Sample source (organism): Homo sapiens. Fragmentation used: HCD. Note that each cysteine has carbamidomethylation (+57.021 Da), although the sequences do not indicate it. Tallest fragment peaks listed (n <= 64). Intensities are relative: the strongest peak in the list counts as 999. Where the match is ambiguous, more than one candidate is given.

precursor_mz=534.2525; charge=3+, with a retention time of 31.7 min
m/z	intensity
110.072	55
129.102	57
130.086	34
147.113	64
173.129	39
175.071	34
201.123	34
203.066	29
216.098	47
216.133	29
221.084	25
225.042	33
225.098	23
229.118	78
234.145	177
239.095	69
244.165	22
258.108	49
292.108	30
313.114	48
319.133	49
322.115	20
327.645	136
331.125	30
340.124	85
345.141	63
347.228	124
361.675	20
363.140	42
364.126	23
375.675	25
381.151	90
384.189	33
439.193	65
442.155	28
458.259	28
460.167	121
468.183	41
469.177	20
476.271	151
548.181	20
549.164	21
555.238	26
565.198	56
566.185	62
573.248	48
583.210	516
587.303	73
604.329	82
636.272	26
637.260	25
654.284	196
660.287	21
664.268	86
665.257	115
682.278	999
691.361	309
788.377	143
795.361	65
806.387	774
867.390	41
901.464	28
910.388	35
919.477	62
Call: NEHSDVIDSQELSK
Conf.: very strong
Next best: none
Elemental formula: C65H105N19O28
Intensity explained: 89%
Source protein: Osteopontin (SPP1, P10451)
Position in protein: 255-268
Stretches of unproven order: N1-H3
Annotation:
immonium H	110.072
y1-H2O	129.102
y1-NH3	130.086
y1	147.113
int LS-CO	173.129
int SD-CO	175.071
int LS	201.123
int SD	203.066
a2	216.098
y2-H2O	216.133
int HS	225.098
int ID	229.118
y2	234.145
int QE	258.108
b5++	292.108
int DSQ-H2O	313.114
int HSD-H2O	322.115
int DSQ	331.125
int HSD	340.124
int SQE	345.141
y3	347.228
b3-H2O	363.140
b3-NH3	364.126
b3	381.151
int HSDV	439.193
y4-H2O	458.259
int DSQE	460.167
b4	468.183
y4	476.271
b5-H2O	565.198
b5-NH3	566.185
b5	583.210
y5-NH3	587.303
y5	604.329
a6	654.284
b6-H2O	664.268
b6-NH3	665.257
b6	682.278
y6	691.361
y7-H2O	788.377
b7	795.361
y7	806.387
y8-H2O	901.464
b8	910.388
y8	919.477